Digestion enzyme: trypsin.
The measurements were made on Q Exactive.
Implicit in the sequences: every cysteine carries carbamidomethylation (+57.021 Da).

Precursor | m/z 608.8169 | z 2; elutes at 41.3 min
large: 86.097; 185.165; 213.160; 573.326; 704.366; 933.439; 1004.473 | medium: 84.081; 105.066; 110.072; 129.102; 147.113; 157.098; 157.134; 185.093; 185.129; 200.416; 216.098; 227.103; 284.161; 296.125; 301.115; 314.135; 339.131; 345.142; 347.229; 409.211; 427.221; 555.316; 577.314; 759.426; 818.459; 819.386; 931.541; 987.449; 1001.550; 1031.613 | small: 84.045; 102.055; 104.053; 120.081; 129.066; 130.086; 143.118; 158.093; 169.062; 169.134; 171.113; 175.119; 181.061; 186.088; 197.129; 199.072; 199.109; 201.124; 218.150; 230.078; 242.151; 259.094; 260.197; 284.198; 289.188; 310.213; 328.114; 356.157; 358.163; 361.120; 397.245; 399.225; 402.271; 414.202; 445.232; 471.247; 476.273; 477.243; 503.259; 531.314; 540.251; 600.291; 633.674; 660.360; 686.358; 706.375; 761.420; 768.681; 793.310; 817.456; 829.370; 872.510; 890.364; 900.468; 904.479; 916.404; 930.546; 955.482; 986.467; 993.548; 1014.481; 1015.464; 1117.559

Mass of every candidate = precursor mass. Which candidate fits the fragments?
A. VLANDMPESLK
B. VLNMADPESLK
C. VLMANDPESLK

Best fit: A
Matching the b and y ions to the spectrum gives 12 for A, 8 for B and 8 for C.

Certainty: 0.99
Assigned peaks:
y1: 147.11
y2: 260.20
y3: 347.23
y4: 476.27
y5: 573.33
y6: 704.37
y7: 819.39
y8: 933.44
y9: 1004.47
y10: 1117.56
b2: 213.16
b3: 284.20
y1-H2O: 129.10
y1-NH3: 130.09
y5-H2O: 555.32
y6-H2O: 686.36
y8-NH3: 916.40
y9-H2O: 986.47
y9-NH3: 987.45
a2: 185.17
int. LA-CO: 157.13
int. AN-CO: 158.09
int. LA: 185.13
int. AN: 186.09
int. PE-CO: 199.11
int. SL: 201.12
int. PE: 227.10
int. ND: 230.08
int. PES-H2O: 296.13
int. AND: 301.12
int. PES: 314.14
int. NDM: 361.12
int. LAND: 414.20
int. PESL: 427.22
immonium E-H2O: 84.05
immonium K-NH3: 84.08
immonium L/I: 86.10
immonium E: 102.06
immonium M: 104.05
Another precursor seems to contribute: SPVILQVSSGAR, charge 2, m/z 607.35; its peaks: y1 175.12, b2 185.09, b3 284.16, b4 397.25, y5 477.24, y8 817.46